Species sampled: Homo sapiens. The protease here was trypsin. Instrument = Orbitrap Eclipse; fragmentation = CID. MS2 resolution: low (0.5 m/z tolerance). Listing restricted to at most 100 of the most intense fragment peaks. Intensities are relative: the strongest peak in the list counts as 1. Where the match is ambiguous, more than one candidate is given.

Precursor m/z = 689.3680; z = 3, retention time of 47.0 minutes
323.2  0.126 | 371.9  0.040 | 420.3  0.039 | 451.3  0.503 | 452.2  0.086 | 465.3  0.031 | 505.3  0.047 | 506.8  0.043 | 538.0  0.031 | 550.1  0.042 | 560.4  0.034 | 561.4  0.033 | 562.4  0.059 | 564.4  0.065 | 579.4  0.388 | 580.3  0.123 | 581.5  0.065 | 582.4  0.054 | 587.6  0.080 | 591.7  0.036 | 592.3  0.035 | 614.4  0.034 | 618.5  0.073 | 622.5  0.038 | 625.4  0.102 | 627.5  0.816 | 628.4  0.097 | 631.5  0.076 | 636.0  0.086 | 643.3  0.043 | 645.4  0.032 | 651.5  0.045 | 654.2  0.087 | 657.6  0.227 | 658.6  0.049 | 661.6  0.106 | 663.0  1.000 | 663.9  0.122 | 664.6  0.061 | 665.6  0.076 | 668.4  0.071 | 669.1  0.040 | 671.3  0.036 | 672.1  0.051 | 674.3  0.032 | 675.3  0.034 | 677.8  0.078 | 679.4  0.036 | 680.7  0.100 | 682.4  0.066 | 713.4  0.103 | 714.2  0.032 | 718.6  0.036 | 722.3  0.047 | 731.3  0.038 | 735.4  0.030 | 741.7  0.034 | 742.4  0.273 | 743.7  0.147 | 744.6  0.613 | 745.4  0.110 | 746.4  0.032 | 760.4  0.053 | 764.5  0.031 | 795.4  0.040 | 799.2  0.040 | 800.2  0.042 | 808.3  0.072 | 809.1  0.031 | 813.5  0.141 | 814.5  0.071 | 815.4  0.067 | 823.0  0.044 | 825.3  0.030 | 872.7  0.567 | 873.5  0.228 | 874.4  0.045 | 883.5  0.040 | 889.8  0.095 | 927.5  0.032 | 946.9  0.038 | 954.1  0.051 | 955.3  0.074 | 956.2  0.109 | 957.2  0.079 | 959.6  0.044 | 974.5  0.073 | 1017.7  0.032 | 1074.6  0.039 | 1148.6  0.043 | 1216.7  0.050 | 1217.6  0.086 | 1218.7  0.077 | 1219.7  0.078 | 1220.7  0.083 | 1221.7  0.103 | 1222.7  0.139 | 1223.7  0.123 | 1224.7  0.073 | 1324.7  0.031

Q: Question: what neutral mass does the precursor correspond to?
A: The expression (m/z − 1.00728) × 3 evaluates to 2065.082 Da.

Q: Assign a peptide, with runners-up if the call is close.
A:
  (tmtpro)-EFTPQM(ox)QAAYQK(tmtpro) | 99%

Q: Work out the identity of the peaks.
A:
mz,ion
451.3,y(1)
452.2,y(1) iso1
579.4,y(2)
627.5,b(8)^2+
663.0,b(9)^2+
682.4,b(3)
742.4,y(3)
744.6,b(10)^2+
813.5,y(4)
814.5,y(4) iso1
1324.7,b(9)